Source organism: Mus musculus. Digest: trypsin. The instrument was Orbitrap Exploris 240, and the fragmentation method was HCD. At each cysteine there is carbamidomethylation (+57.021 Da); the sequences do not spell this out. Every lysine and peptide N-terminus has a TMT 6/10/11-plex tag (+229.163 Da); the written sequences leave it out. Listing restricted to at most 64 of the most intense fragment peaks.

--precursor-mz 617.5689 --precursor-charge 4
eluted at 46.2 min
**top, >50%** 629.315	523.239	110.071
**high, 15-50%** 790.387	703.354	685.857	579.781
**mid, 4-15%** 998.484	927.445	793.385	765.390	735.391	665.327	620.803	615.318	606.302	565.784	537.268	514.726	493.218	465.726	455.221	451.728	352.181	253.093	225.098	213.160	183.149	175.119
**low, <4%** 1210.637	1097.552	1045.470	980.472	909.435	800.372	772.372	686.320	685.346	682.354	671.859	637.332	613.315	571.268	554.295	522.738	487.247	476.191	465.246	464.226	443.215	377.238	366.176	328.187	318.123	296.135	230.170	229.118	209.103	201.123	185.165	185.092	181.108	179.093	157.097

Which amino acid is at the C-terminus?
Arginine [R].

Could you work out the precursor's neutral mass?
Result 2466.246 Da; calc: (m/z − 1.00728) × 4.

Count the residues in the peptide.
19 amino acid residues.

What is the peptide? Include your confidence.
FCQQHDIVIVAHSPLGTCR
P(correct): 0.99

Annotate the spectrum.
- y1, 175.119
- y4, 493.218
- y5, 606.302
- y6, 703.354
- y6++, 352.181
- y7, 790.387
- y8, 927.445
- y8++, 464.226
- y9, 998.484
- y10, 1097.552
- y11, 1210.637
- b1, 377.238
- b2, 537.268
- b3, 665.327
- b4, 793.385
- b5++, 465.726
- b6, 1045.470
- b6++, 523.239
- b7++, 579.781
- b8++, 629.315
- b9++, 685.857
- b10++, 735.391
- y2-NH3, 318.123
- y4-NH3, 476.191
- y6-H2O, 685.346
- y7-H2O, 772.372
- y8-H2O, 909.435
- y8-H2O++, 455.221
- y9-H2O, 980.472
- b6-NH3++, 514.726
- b7-NH3++, 571.268
- b8-NH3++, 620.803
- a3, 637.332
- a4, 765.390
- p-NH3++++, 613.315
- int. SP-CO, 157.097
- int. AH-CO, 181.108
- int. SP, 185.092
- int. IV-CO, 185.165
- int. DI-CO, 201.123
- int. AH, 209.103
- int. IV, 213.160
- int. HS, 225.098
- int. DI, 229.118
- int. HD, 253.093
- int. AHS, 296.135
- int. DIV, 328.187
- int. HDI, 366.176
- int. HDIV, 465.246
- immonium H, 110.071
- tag ion, 230.170

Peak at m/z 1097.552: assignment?
That's y10 at m/z 1097.552, in other words the last 10 residues (VAHSPLGTCR), charge 1+.

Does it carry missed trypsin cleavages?
No missed sites.